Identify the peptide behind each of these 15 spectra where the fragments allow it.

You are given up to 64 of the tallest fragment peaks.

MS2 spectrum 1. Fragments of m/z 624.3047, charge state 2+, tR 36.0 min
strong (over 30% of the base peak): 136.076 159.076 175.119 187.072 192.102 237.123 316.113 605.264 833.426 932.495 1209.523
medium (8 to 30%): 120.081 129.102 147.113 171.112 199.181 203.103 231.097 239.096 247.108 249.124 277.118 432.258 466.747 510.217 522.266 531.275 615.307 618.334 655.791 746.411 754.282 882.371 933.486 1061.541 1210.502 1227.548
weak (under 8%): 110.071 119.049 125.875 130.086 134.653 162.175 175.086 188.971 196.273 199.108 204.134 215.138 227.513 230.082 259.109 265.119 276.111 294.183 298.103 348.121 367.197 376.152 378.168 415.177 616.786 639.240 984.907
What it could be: {"DAEVSQWKER": "99%"}
Error: +0.5 ppm | Backbone bonds with an ion: 6 of 9 | Residues the ladder does not order: D1-A2, S5-Q6, K8-E9
Identified fragments: y1+ (175.119); y3+ (432.258); y4+ (618.334); y6+ (833.426); y7+ (932.495); y7++ (466.747); y8+ (1061.541); y8++ (531.275); b2+ (187.072); b3+ (316.113); b4+ (415.177); y8-H2O++ (522.266); b3-H2O+ (298.103); a2+ (159.076); p-H2O++ (615.307)

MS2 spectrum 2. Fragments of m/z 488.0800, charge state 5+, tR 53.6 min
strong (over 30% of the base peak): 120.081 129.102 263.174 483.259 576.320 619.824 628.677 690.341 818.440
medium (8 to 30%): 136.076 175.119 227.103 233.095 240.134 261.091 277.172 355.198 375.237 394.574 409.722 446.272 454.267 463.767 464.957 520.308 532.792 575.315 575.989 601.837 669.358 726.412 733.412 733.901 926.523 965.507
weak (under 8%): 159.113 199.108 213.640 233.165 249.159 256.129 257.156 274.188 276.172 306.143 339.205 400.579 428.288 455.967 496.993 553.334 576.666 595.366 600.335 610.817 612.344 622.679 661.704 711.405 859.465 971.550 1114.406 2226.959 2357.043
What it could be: {"PEKVVSAFLKVSSVFKDEATVR": "90%"}
Error: +8.7 ppm | Backbone bonds with an ion: 17 of 21 | Residues the ladder does not order: P1-E2, S6-A7, F8-L9
Identified fragments: y1+ (175.119); y2+ (274.188); y3+ (375.237); y4+ (446.272); y5+ (575.315); y6+ (690.341); y7+ (818.440); y7++ (409.722); y8+ (965.507); y8++ (483.259); y9++ (532.792); y11++ (619.824); y12++ (669.358); y13++ (733.412); y15+++ (575.989); y17+++ (628.677); y18+++ (661.704); b2+ (227.103); b3+ (355.198); b4+ (454.267); b5+ (553.334); b5++ (277.172); b7+ (711.405); b9+ (971.550); y11-H2O++ (610.817); a2+ (199.108); int. FK (276.172); int. SAF (306.143); int. LKVS (428.288); Imm-F (120.081)

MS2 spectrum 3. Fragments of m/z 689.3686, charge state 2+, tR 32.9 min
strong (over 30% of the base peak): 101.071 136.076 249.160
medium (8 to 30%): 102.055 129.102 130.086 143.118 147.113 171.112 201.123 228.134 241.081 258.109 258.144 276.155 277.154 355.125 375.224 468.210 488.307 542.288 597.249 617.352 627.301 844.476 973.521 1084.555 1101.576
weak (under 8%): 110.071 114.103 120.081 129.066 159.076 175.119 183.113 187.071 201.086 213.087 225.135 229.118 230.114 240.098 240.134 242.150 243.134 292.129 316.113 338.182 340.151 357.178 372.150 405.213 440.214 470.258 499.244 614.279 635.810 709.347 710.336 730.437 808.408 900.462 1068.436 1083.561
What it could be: {"YIQENLELVEK": "99%"}
Error: +2.8 ppm | Backbone bonds with an ion: 9 of 10 | Residues the ladder does not order: Y1-I2
Identified fragments: y1+ (147.113); y2+ (276.155); y3+ (375.224); y4+ (488.307); y5+ (617.352); y6+ (730.437); y7+ (844.476); y8+ (973.521); y9+ (1101.576); b2+ (277.154); b3+ (405.213); y1-H2O+ (129.102); y1-NH3+ (130.086); y2-H2O+ (258.144); y9-H2O+ (1083.561); y9-H2O++ (542.288); a2+ (249.160); int. VE-CO (201.123); int. NL (228.134); int. VE (229.118); int. QE-CO (230.114); int. QE-H2O (240.098); int. IQ (242.150); int. LE (243.134); int. QE (258.109); int. ENL (357.178); int. QEN (372.150); int. NLEL (470.258); Imm-Q (101.071); Imm-E (102.055); Imm-Y (136.076)

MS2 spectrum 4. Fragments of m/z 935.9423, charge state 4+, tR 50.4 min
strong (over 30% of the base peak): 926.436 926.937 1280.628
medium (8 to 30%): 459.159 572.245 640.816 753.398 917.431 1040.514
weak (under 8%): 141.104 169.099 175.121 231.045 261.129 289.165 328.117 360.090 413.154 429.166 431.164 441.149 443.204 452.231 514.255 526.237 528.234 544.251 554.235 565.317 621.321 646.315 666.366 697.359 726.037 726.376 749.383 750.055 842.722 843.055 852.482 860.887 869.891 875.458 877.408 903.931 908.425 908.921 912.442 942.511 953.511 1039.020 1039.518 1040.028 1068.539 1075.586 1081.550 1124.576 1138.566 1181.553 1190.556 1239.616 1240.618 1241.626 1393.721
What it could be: {"(+42.01)-FWADDGLDTGDLLLQKEC(+57.02)EVLPDDTVSTLYNR": "90%"}
Error: -4.3 ppm | Backbone bonds with an ion: 10 of 31 | Residues the ladder does not order: F1-V20, P22-D23, T25-V26
Identified fragments: y1+ (175.121); y2+ (289.165); y3+ (452.231); y4+ (565.317); y5+ (666.366); y6+ (753.398); y8+ (953.511); y9+ (1068.539); y11+ (1280.628); y11++ (640.816); y12+ (1393.721); y12++ (697.359); int. PDD (328.117); int. PDDT (429.166); int. PDDTV (528.234)

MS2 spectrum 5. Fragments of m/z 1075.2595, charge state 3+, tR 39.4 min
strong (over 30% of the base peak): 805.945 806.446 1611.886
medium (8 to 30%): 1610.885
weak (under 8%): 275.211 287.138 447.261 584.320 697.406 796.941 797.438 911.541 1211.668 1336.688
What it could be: {"(+43.01)-SIIYHPSLLPRHRGASAINWTLIHGDKK": "90%"}
Error: +1.2 ppm | Backbone bonds with an ion: 7 of 27 | Residues the ladder does not order: S1-R13, G14-I18, N19-W20, T21-L22, G25-D26
Identified fragments: y2+ (275.211); y4+ (447.261); y5+ (584.320); y6+ (697.406); y8+ (911.541); y10+ (1211.668); y15+ (1610.885); y15++ (805.945); y15-H2O++ (796.941); y15-NH3++ (797.438); int. GASA (287.138); y15++ isotope (806.446); y15+ isotope (1611.886)

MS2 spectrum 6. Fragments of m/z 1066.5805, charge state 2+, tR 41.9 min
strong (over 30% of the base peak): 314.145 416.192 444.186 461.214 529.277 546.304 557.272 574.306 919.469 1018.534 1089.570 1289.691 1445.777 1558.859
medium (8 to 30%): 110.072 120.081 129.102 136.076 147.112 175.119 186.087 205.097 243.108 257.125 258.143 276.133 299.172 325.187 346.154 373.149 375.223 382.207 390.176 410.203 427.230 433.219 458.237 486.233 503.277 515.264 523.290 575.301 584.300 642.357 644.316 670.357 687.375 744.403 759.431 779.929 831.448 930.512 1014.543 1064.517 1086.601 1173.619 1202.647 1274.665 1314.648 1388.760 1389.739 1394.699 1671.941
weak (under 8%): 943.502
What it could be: {"FGANAILGVSLAVC(+57.02)KAGAVEKG": "99%"}
Error: +0.2 ppm | Backbone bonds with an ion: 14 of 21 | Residues the ladder does not order: F1-G2, K15-G17, A18-G22
Identified fragments: y5+ (503.277); y8+ (759.431); y9+ (919.469); y10+ (1018.534); y11+ (1089.570); y12+ (1202.647); y13+ (1289.691); y14+ (1388.760); y15+ (1445.777); y16+ (1558.859); y16++ (779.929); y17+ (1671.941); b2+ (205.097); b3+ (276.133); b4+ (390.176); b5+ (461.214); b6+ (574.306); b7+ (687.375); b8+ (744.403); b10+ (930.512); b4-NH3+ (373.149); b5-NH3+ (444.186); b6-NH3+ (557.272); b7-NH3+ (670.357); a5+ (433.219); a6+ (546.304); int. AN (186.087); int. GAN (243.108); int. ANA (257.125); int. EK (258.143); int. NAI (299.172); int. GANA (314.145); Imm-F (120.081)

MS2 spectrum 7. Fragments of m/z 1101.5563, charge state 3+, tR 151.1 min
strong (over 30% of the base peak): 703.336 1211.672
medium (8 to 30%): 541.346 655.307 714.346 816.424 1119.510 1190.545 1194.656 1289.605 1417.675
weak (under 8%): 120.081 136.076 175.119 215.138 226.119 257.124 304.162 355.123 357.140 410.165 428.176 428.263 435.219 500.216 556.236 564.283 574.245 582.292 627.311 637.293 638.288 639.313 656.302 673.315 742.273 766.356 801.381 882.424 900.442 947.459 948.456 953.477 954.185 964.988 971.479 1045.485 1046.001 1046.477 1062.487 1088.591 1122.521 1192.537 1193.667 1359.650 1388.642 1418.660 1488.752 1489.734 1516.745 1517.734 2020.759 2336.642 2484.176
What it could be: {"(+43.01)-KGGC(+57.02)KIKEIRESTGAQVQVAGDMLPNSTER": "90%"}
Error: -1.1 ppm | Backbone bonds with an ion: 12 of 29 | Residues the ladder does not order: K1-R10, E11-Q16, P25-T28
Identified fragments: y1+ (175.119); y2+ (304.162); y6+ (703.336); y7+ (816.424); y8+ (947.459); y9+ (1062.487); y10+ (1119.510); y11+ (1190.545); y12+ (1289.605); y13+ (1417.675); y14+ (1516.745); y20++ (1045.485); b4-H2O+ (428.176); int. GAQ (257.124); y8+ isotope (948.456)

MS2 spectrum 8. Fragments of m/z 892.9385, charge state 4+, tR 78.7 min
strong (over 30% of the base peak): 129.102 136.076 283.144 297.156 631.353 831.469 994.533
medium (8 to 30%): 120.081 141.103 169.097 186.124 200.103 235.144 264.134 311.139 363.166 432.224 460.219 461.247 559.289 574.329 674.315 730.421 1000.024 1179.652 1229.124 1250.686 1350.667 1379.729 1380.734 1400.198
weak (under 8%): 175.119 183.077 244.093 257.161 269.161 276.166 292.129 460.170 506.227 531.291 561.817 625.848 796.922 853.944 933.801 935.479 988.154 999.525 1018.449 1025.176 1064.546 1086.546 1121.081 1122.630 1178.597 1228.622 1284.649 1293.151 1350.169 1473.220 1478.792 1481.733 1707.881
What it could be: {"YFPAQYVDQTDLEKYN(+0.98)NVEAGKYTVGLGQTR": "70%", "YFPAQYVDQ(+0.98)TDLEKYNNVEAGKYTVGLGQTR": "20%", "YFPAQYVDQTDLEKYNN(+0.98)VEAGKYTVGLGQTR": "5%"}
These differ only in where the modification sits.
Identified fragments, taking the likeliest candidate: y1+ (175.119); y2+ (276.166); y4+ (461.247); y5+ (574.329); y6+ (631.353); y7+ (730.421); y8+ (831.469); y9+ (994.533); y10+ (1122.630); y10++ (561.817); y11+ (1179.652); y12+ (1250.686); y12++ (625.848); y13+ (1379.729); y14+ (1478.792); y15++ (796.922); y16+ (1707.881); y18++ (1000.024); y19++ (1064.546); y20++ (1121.081); y21++ (1178.597); y22++ (1229.124); y23++ (1293.151); y24++ (1350.667); y25++ (1400.198); y25+++ (933.801); y26++ (1481.733); y26+++ (988.154); b2+ (311.139); y26-NH3++ (1473.220); a2+ (283.144); int. PA-CO (141.103); int. PA (169.097); int. GK (186.124); int. AQ (200.103); int. DQ (244.093); int. AGK (257.161); int. QY-CO (264.134); int. QY (292.129); int. PAQ (297.156); int. AQY (363.166); int. DQTD (460.170); int. PAQY (460.219); int. QYVD (506.227); int. PAQYV (559.289); int. PAQYVD (674.315); Imm-F (120.081); Imm-Y (136.076); y13+ isotope (1380.734)

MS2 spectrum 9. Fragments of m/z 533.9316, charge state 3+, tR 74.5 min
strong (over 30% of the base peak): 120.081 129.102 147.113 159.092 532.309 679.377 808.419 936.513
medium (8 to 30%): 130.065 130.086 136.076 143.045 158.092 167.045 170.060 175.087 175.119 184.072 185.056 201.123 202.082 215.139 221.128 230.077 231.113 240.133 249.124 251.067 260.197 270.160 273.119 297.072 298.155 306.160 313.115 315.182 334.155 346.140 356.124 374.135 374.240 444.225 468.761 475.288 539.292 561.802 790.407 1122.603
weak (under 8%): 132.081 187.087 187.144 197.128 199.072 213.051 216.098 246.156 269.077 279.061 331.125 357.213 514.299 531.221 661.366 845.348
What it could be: {"NDTFWKEFGTNIK": "99%"}
Error: +0.0 ppm | Backbone bonds with an ion: 11 of 12 | Residues the ladder does not order: N1-D2
Identified fragments: y1+ (147.113); y2+ (260.197); y3+ (374.240); y4+ (475.288); y5+ (532.309); y6+ (679.377); y7+ (808.419); y8+ (936.513); y8++ (468.761); y9+ (1122.603); y9++ (561.802); b2+ (230.077); b3+ (331.125); y1-H2O+ (129.102); y1-NH3+ (130.086); y3-NH3+ (357.213); y5-H2O+ (514.299); y6-H2O+ (661.366); y7-H2O+ (790.407); b2-NH3+ (213.051); b3-H2O+ (313.115); a2+ (202.082); int. TN (216.098); int. TF-CO (221.128); int. TF-H2O (231.113); int. TF (249.124); int. GTN (273.119); int. FW-CO (306.160); int. WK (315.182); int. FW (334.155); int. WKE (444.225); Imm-F (120.081); Imm-W (159.092)

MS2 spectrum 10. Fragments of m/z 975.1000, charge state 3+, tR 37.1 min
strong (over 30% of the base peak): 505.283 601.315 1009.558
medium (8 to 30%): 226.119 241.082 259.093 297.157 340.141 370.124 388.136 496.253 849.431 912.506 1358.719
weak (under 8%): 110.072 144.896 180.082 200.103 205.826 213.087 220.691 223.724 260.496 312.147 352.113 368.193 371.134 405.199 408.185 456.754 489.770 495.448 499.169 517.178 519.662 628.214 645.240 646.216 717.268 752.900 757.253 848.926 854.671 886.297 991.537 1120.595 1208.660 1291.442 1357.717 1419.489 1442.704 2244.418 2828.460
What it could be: {"EEEEEEEEEEQPQAAQPPTLPVEEK": "90%"}
Error: +0.1 ppm | Backbone bonds with an ion: 11 of 24 | Residues the ladder does not order: P12-A14, A15-Q16, P18-L20, P21-V22, E23-K25
Identified fragments: y3+ (405.199); y5+ (601.315); y8+ (912.506); y8++ (456.754); y9+ (1009.558); y9++ (505.283); y11+ (1208.660); y14++ (752.900); b2+ (259.093); b3+ (388.136); b4+ (517.178); b5+ (646.216); b10+ (1291.442); b11+ (1419.489); y9-H2O+ (991.537); y10-NH3+ (1120.595); b2-H2O+ (241.082); b3-H2O+ (370.124); b4-H2O+ (499.169); b5-H2O+ (628.214); b6-H2O+ (757.253); b7-H2O+ (886.297); int. QA (200.103); int. QP (226.119); int. PQA (297.157); int. PQAA (368.193); int. PQAAQ (496.253)

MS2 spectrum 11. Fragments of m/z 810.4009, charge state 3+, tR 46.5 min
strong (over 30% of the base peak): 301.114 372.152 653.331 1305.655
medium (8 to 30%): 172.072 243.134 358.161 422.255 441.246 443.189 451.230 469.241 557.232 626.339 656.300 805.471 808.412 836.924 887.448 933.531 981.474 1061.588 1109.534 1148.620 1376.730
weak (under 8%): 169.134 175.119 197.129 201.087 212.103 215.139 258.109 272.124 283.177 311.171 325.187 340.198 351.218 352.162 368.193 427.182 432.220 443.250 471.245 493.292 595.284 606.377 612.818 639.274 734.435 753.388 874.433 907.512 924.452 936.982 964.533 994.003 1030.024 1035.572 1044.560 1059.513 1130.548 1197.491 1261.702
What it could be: {"(+43.01)-GAEAANVTGPGGVPVQGSKYAADRN": "99%"}
Error: +3.2 ppm | Backbone bonds with an ion: 12 of 24 | Residues the ladder does not order: G1-A2, P10-V13, P14-V15, S18-N25
Identified fragments: y8+ (924.452); y9+ (981.474); y10+ (1109.534); y12+ (1305.655); y12++ (653.331); y16++ (808.412); y17++ (836.924); y18++ (887.448); y19++ (936.982); y20++ (994.003); b2+ (172.072); b3+ (301.114); b4+ (372.152); b5+ (443.189); b6+ (557.232); b7+ (656.300); b7-NH3+ (639.274); int. VP-CO (169.134); int. VP (197.129); int. AE (201.087); int. GPG (212.103); int. AAD (258.109); int. AEA (272.124); int. PGGV (311.171); int. PVQ (325.187); int. PVQGS (469.241)

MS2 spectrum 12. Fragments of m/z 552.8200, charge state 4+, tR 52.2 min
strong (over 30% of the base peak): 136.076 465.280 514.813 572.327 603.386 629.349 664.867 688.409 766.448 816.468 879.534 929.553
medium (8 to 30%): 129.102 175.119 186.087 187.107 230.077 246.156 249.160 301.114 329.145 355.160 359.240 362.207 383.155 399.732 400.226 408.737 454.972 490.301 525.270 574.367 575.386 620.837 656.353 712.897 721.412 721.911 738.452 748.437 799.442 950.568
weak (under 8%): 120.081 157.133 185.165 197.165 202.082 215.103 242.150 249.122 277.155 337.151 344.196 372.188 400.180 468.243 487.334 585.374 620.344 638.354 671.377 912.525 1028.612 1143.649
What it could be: {"KLTFLYLANDVIQNSKRKG": "90%"}
Error: +3.7 ppm | Backbone bonds with an ion: 5 of 18 | Residues the ladder does not order: K1-F4, N9-G19
Identified fragments: y13++ (721.911); b4+ (490.301); b5+ (603.386); b6+ (766.448); b7+ (879.534); b8+ (950.568); y2-NH3+ (187.107); y7-H2O++ (400.226); y11-H2O++ (620.837); y13-H2O++ (712.897); b5-H2O+ (585.374); b6-H2O+ (748.437); a5+ (575.386); a6+ (738.452); int. AND (301.114); int. NDV (329.145); int. LTF-H2O (344.196); int. LTF (362.207); int. ANDV (400.180); int. TFLY (525.270); Imm-F (120.081); Imm-Y (136.076)

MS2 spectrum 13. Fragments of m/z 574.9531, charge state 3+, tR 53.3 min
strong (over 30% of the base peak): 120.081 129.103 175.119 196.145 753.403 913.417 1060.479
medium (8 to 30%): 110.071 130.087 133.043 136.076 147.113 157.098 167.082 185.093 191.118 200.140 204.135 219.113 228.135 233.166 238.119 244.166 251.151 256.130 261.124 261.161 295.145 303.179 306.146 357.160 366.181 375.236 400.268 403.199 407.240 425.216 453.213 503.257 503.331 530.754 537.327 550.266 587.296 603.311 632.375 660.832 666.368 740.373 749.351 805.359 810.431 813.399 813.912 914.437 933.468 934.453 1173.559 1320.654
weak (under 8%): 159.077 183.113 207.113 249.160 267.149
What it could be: {"PSAFFLFC(+57.02)SEHRPK": "99%"}
Error: +1.6 ppm | Backbone bonds with an ion: 12 of 13 | Residues the ladder does not order: F7-C8
Identified fragments: y1+ (147.113); y2+ (244.166); y3+ (400.268); y4+ (537.327); y5+ (666.368); y6+ (753.403); y8++ (530.754); y9++ (587.296); y10+ (1320.654); y10++ (660.832); y13++ (813.399); b2+ (185.093); b3+ (256.130); b4+ (403.199); b5+ (550.266); y1-H2O+ (129.103); y1-NH3+ (130.087); b2-H2O+ (167.082); b3-H2O+ (238.119); a2+ (157.098); a3+ (228.135); int. SA (159.077); int. AF-CO (191.118); int. AF (219.113); int. FL-CO (233.166); int. FL (261.161); int. FF-CO (267.149); int. FF (295.145); int. SAF (306.146); int. AFF (366.181); int. SAFF (453.213); Imm-H (110.071); Imm-F (120.081); Imm-C(cam) (133.043)

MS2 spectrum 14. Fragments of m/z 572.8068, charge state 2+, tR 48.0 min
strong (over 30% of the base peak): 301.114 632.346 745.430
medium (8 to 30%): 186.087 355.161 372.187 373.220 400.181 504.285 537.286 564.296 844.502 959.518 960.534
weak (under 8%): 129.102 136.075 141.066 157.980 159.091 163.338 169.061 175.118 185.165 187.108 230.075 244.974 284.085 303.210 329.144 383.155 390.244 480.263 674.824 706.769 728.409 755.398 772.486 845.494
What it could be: {"ANDVIQNSKR": "99%"}
Error: -0.5 ppm | Backbone bonds with an ion: 9 of 9 | Residues the ladder does not order: none
Identified fragments: y1+ (175.118); y2+ (303.210); y3+ (390.244); y4+ (504.285); y5+ (632.346); y6+ (745.430); y6++ (373.220); y7+ (844.502); y8+ (959.518); y8++ (480.263); y9++ (537.286); b2+ (186.087); b3+ (301.114); b4+ (400.181); y6-NH3+ (728.409); b2-NH3+ (169.061); b3-NH3+ (284.085); b4-NH3+ (383.155); a4+ (372.187); p-NH3++ (564.296); int. ND (230.075); int. NDV (329.144)

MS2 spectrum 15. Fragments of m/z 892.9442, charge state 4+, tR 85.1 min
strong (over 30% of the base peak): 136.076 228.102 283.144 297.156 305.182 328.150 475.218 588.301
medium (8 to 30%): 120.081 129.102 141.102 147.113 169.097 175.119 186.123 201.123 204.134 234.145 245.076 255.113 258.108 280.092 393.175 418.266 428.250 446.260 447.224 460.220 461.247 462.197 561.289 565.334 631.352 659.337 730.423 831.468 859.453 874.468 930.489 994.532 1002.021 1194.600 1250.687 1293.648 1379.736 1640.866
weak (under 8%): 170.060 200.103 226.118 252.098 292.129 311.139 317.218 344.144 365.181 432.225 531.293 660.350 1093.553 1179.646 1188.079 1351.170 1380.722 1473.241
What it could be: {"YFPAQYVDQTDLEKYNNVEAGKYTVGLGQTR picked at isotope +1": "85%"}
Backbone bonds with an ion: 10 of 30 | Residues the ladder does not order: Y1-F2, P3-V18, G21-K22, G26-L27, G28-T30
Identified fragments: y1+ (175.119); y4+ (461.247); y6+ (631.352); y7+ (730.423); y8+ (831.468); y9+ (994.532); y11+ (1179.646); y12+ (1250.687); y13+ (1379.736); b2+ (311.139); a2+ (283.144); int. EAG (258.108); int. PAQ (297.156); int. PAQY (460.220); Imm-F (120.081); Imm-Y (136.076)

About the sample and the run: Sample origin: Homo sapiens. Precursor fragmentation: HCD.